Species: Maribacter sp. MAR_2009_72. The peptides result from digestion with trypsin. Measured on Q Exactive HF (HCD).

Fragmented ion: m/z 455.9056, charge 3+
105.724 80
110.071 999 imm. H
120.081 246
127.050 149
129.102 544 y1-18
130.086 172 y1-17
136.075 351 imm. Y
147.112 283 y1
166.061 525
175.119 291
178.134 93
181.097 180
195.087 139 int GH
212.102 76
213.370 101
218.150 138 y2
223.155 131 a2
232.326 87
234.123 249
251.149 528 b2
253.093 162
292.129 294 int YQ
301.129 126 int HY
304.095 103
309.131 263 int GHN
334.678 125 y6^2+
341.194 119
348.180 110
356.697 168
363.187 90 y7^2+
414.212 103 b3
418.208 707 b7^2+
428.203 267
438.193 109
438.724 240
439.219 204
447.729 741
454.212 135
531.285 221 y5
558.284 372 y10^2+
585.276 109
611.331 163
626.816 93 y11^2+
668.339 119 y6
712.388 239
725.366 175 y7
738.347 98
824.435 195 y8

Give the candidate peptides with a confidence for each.
  IHYQVGHNAQAK (high)

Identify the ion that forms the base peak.
The ion imm. H accounts for m/z 110.071: the immonium ion of histidine.

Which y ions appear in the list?
y1, y2, y5, y6, y7, y8, y10 and y11.